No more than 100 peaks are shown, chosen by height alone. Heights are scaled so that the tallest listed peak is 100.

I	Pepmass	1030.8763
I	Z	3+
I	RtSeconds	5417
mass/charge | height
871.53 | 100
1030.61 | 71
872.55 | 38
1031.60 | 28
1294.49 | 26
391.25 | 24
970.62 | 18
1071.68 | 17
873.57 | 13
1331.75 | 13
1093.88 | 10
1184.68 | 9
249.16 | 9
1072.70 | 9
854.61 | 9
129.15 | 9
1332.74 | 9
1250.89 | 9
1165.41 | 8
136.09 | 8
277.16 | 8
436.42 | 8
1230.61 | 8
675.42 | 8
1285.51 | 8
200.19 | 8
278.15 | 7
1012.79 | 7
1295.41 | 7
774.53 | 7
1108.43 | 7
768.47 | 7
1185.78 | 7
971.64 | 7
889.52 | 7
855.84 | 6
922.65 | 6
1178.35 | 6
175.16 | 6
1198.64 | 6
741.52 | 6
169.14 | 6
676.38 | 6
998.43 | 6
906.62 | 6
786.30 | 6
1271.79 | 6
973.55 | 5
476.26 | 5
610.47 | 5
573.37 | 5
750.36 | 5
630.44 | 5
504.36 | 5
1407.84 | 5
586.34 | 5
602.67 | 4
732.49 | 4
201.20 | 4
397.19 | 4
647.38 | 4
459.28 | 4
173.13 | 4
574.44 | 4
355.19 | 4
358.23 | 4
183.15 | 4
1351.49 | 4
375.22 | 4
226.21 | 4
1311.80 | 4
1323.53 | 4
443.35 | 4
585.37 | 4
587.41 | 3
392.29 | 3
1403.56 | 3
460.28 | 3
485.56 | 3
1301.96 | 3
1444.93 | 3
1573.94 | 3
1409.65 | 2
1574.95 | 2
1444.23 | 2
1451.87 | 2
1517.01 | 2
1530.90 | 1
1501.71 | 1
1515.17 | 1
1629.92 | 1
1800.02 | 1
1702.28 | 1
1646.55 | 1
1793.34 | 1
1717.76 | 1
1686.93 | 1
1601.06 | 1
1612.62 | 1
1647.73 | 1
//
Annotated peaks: {"175.16": "y1", "375.22": "y3", "675.42": "y7", "774.53": "y8", "871.53": "y9", "436.42": "y9++", "970.62": "y10", "1071.68": "y11", "1184.68": "y12", "1331.75": "y13", "1444.93": "y14", "1573.94": "y15", "1165.41": "y23++", "1250.89": "y25++", "1407.84": "y28++", "277.16": "b2", "391.25": "b3", "906.62": "b9", "358.23": "y3-NH3", "573.37": "b5-H2O", "630.44": "b6-H2O", "889.52": "b9-NH3", "249.16": "a2", "1294.49": "y26++ or b26++", "136.09": "immonium Y", "392.29": "b3 13C", "872.55": "y9 13C", "971.64": "y10 13C", "1072.70": "y11 13C", "1185.78": "y12 13C", "1332.74": "y13 13C", "1574.95": "y15 13C"}
Plausible peptides:
#1 IYNISGNGSPLADSKEIFLTVPVGGGESLR [0.99]
Modified residues: none; Chemical formula: C137H220N36O45; Monoisotopic mass: 3089.6033 Da; Error: +1.2 ppm; Share of listed intensity explained: 50%; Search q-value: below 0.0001; Source protein: Borealin (CDCA8, Q53HL2); Residues: 211-240

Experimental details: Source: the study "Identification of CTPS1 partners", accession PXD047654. This sample is of Homo sapiens origin. The study asks which proteins associate with the CTP synthetase CTPS1. GFP-tagged CTPS1 or GFP alone was stably expressed in CTPS1-knockout HEK293T cells and pulled down with anti-GFP beads for interactor identification by LC-MS/MS, with four independent samples per bait. Conditions of this sample: strain: HEK293T; material: cells; extract: GFP-Trap immunoprecipitate, on-bead tryptic digest. The digestion used trypsin. Spectra from Orbitrap Fusion, fragmentation method HCD. Fragments were measured at unit resolution, so match them within 0.5 m/z.